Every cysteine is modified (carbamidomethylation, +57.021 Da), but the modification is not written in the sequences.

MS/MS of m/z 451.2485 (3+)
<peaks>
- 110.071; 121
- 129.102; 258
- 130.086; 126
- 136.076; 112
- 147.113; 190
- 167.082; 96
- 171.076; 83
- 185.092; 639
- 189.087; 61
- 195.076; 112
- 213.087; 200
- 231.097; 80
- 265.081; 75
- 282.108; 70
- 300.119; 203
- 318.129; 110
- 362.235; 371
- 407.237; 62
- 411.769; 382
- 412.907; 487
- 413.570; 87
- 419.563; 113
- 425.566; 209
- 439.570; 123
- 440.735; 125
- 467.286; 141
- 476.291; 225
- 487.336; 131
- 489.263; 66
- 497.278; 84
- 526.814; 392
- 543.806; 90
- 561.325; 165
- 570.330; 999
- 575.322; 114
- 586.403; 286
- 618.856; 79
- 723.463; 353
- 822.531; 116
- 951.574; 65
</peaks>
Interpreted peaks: 110.071 imm. H | 129.102 y1-H2O | 130.086 y1-NH3 | 147.113 y1 | 171.076 internal-ST-H2O | 185.092 a2 | 189.087 internal-ST | 195.076 b2-H2O | 213.087 b2 | 231.097 internal-TE | 282.108 b3-H2O | 300.119 b3 | 318.129 internal-STE | 362.235 y6²⁺ | 411.769 y7²⁺ | 412.907 y11³⁺ | 467.286 y8-H2O²⁺ | 476.291 y8²⁺ | 487.336 y4 | 526.814 y9²⁺ | 561.325 y10-H2O²⁺ | 570.330 y10²⁺ | 586.403 y5 | 618.856 y11²⁺ | 723.463 y6 | 822.531 y7 | 951.574 y8
What it could be:
#1 DPSTEVHVRAIK | 0.99
Modified residues: none
Theoretical neutral mass: 1350.7256 Da
Neutral mass: 1350.724 Da
Order taken from the database: R9-I11

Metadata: Recorded for this sample: run type: standard. Fragment ions were generated by HCD. The peptides are synthetic standards.